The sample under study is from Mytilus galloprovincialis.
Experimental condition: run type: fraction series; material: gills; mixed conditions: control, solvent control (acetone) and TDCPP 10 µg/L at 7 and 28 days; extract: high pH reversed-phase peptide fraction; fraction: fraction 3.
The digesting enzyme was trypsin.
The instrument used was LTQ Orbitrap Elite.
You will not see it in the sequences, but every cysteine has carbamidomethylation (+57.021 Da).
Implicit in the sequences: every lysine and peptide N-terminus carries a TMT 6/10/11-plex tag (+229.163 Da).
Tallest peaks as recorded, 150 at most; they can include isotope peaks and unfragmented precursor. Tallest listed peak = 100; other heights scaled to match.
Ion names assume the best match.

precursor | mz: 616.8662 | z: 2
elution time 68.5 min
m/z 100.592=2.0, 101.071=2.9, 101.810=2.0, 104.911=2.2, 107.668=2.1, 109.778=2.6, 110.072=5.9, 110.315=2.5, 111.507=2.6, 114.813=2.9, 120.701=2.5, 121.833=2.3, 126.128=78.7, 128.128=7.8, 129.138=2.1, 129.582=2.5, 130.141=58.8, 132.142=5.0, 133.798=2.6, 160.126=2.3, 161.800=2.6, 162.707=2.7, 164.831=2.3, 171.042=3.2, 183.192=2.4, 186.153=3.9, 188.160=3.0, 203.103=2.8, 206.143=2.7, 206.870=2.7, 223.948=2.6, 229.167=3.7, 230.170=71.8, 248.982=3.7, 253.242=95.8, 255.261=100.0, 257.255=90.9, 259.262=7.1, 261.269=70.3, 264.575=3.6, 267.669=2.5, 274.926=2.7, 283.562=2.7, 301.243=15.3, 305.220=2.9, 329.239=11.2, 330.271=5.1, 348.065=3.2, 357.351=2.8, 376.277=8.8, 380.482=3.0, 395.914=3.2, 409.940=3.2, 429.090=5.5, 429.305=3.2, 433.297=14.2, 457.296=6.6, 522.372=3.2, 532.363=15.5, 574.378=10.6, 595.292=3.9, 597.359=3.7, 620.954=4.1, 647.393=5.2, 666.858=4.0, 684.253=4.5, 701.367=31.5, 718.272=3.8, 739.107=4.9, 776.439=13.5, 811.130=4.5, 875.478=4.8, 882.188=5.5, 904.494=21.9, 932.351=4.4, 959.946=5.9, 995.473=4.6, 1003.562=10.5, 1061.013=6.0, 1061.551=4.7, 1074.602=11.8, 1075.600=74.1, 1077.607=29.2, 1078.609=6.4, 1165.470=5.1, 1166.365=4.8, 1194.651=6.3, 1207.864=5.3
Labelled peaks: {"376.277": "y1", "433.297": "y2", "532.363": "y3", "647.393": "y4", "776.439": "y5", "904.494": "y6", "329.239": "b1", "457.296": "b2", "701.367": "b4", "301.243": "a1", "429.305": "a2", "101.071": "imm. Q", "230.170": "intact tag", "126.128": "tag reporter", "128.128": "tag reporter", "129.138": "tag reporter", "130.141": "tag reporter"}
Peptide call: VQEDVGK (prob. 99%)
Modifications: only the fixed ones
Formula: C48[13C]8H95N11[15N]2O17
Cleavages seen: 6 of 6
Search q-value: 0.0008
Taxon: Mytilus galloprovincialis
Order not shown by the fragments: none